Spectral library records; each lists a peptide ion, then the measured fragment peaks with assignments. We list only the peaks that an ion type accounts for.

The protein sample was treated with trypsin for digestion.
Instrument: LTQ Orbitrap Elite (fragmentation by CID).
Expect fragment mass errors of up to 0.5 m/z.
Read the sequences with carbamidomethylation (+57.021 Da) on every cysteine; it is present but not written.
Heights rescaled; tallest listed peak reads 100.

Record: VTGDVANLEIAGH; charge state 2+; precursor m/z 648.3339
(284.11,14) <y_3>,(373.16,18) <b_4>,(397.23,19) <y_4>,(444.27,14) <a_5>,
(472.25,19) <b_5>,(525.33,12) <b_6-H2O>,(526.26,35) <y_5>,(527.36,14) <y_5 isotope>,
(543.29,20) <b_6>,(548.52,12) <y_11^2+>,(753.43,56) <y_7>,(754.39,21) <y_7 isotope>,
(824.45,100) <y_8>,(825.41,41) <y_8 isotope>,(923.51,28) <y_9>,(1038.46,12) <y_10>,
(1095.59,45) <y_11>,(1096.64,20) <y_11 isotope>
Chance of being right: 99%

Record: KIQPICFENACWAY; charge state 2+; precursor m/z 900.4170
(370.17,9) <b_3>,(580.26,10) <b_5>,(599.28,8) <y_4>,(740.44,12) <b_6>,
(774.62,40) <b_12^2+>,(810.14,100) <b_13^2+>,(1016.55,13) <b_8>,(1017.59,8) <b_8 isotope>,
(1201.62,16) <b_10>,(1202.59,13) <b_10 isotope>,(1361.71,21) <b_11>,(1362.73,18) <b_11 isotope>,
(1430.61,21) <y_11>,(1431.64,14) <y_11 isotope>
Chance of being right: 99%